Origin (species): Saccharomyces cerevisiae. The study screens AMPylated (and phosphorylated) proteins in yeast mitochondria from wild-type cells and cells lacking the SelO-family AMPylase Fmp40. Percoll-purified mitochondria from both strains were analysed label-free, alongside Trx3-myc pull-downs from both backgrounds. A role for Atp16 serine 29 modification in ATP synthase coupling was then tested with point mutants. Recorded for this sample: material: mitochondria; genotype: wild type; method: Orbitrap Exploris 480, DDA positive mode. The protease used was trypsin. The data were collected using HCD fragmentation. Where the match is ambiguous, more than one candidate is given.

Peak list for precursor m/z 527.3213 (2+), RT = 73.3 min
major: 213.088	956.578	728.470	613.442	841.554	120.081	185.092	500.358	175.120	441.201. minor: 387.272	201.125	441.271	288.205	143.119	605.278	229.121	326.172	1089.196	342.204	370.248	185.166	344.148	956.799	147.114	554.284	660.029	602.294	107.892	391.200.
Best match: PDIDLIVIR, 0.99
Molecular formula: C48H84N12O14; Monoisotopic mass: 1052.6230 Da; Share of listed intensity explained: 84%; Taxon: Saccharomyces cerevisiae; Specificity: one end was not made by the enzyme; Stretches of unproven order: none
Labelled peaks:
mz,ion
213.088,b2
956.578,y8
728.470,y6
613.442,y5
841.554,y7
185.092,a2
500.358,y4
175.120,y1
441.201,b4
387.272,y3
201.125,int. DI-CO
441.271,int. DLIV
288.205,y2
229.121,int. DI
326.172,b3
342.204,int. IDL
370.248,y3-NH3
344.148,int. DID
554.284,b5